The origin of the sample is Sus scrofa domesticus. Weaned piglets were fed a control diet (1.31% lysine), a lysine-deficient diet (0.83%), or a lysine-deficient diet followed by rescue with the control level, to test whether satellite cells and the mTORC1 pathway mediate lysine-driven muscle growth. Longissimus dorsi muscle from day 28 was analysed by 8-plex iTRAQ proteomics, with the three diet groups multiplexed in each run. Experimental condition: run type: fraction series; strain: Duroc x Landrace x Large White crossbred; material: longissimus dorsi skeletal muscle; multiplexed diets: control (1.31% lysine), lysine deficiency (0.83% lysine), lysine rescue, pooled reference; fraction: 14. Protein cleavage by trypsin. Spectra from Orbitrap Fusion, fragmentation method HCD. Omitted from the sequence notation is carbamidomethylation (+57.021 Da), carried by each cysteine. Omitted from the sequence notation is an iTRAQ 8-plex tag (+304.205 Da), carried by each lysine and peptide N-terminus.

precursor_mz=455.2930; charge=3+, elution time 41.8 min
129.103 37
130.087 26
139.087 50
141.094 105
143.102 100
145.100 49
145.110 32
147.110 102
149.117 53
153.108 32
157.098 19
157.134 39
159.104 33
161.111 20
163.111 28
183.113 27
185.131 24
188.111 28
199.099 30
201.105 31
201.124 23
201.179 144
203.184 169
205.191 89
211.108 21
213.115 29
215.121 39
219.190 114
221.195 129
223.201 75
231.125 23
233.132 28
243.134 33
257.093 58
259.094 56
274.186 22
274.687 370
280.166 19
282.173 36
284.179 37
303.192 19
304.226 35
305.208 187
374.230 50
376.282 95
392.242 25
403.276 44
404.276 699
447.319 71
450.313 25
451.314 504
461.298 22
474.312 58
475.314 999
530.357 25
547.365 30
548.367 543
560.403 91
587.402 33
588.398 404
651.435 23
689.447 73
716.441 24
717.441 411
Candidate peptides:
1) VAIEVPK: fairly high, 95%
Formula: C49[13C]14H110N14[15N]2O16
Theoretical neutral mass: 1362.8696 Da
Precursor mass error: -9.1 ppm
Share of listed intensity explained: 66%
Cleavages seen: 6 of 6
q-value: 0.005
Measured neutral mass: 1362.857 Da
Peak identities:
129.103 37 unknown
130.087 26 unknown
139.087 50 unknown
141.094 105 unknown
143.102 100 unknown
145.100 49 unknown
145.110 32 unknown
147.110 102 unknown
149.117 53 unknown
153.108 32 unknown
157.098 19 unknown
157.134 39 unknown
159.104 33 unknown
161.111 20 unknown
163.111 28 unknown
183.113 27 unknown
185.131 24 unknown
188.111 28 unknown
199.099 30 unknown
201.105 31 unknown
201.124 23 unknown
201.179 144 unknown
203.184 169 unknown
205.191 89 unknown
211.108 21 unknown
213.115 29 unknown
215.121 39 unknown
219.190 114 unknown
221.195 129 unknown
223.201 75 unknown
231.125 23 unknown
233.132 28 unknown
243.134 33 internal IE
257.093 58 unknown
259.094 56 unknown
274.186 22 unknown
274.687 370 y2++
280.166 19 unknown
282.173 36 unknown
284.179 37 unknown
303.192 19 unknown
304.226 35 unknown
305.208 187 cleaved tag
374.230 50 unknown
376.282 95 a1
392.242 25 unknown
403.276 44 unknown
404.276 699 b1
447.319 71 a2
450.313 25 unknown
451.314 504 y1
461.298 22 unknown
474.312 58 unknown
475.314 999 b2
530.357 25 y2-H2O
547.365 30 unknown
548.367 543 y2
560.403 91 a3
587.402 33 unknown
588.398 404 b3
651.435 23 unknown
689.447 73 a4
716.441 24 unknown
717.441 411 b4